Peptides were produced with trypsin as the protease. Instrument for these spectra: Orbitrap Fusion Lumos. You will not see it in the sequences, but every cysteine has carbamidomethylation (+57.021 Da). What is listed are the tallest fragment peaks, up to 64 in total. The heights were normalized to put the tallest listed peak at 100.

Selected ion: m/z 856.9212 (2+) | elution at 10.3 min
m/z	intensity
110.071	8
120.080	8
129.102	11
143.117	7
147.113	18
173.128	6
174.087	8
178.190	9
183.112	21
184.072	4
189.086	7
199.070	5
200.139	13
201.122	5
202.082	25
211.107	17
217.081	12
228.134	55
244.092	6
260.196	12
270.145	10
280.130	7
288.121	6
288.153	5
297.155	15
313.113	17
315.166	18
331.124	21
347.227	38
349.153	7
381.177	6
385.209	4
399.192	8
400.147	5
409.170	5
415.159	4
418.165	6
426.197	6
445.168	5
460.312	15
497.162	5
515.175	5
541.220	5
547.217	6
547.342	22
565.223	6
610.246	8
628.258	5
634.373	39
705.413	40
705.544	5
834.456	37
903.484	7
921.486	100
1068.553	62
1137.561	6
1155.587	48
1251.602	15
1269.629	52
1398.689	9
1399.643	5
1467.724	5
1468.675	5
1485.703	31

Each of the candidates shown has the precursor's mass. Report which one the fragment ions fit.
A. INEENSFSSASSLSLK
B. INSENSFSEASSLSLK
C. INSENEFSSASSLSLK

B, sequence INSENSFSEASSLSLK. Matched b and y ions stand at 9 for A, 15 for B and 13 for C.

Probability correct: 99%
Explained peaks: 120.080: Imm-F | 129.102: y1-H2O | 147.113: y1 | 173.128: internal SL-CO | 174.087: internal NS-CO | 183.112: internal SL-H2O | 184.072: internal NS-H2O | 189.086: internal SE-CO | 199.070: internal SE-H2O | 200.139: a2 | 201.122: internal SL | 202.082: internal NS | 211.107: b2-NH3 | 217.081: internal SE | 228.134: b2 | 244.092: internal EN | 260.196: y2 | 270.145: internal SSL-H2O | 288.121: internal SEA | 288.153: internal SSL | 297.155: b3-H2O | 313.113: internal NSE-H2O | 315.166: b3 | 331.124: internal NSE | 347.227: y3 | 349.153: internal NSF | 426.197: b4-H2O | 445.168: internal NSEN | 460.312: y4 | 541.220: b5-NH3 | 547.342: y5 | 628.258: b6-NH3 | 634.373: y6 | 705.413: y7 | 834.456: y8 | 903.484: y9-H2O | 921.486: y9 | 1068.553: y10 | 1155.587: y11 | 1269.629: y12 | 1468.675: y14-NH3 | 1485.703: y14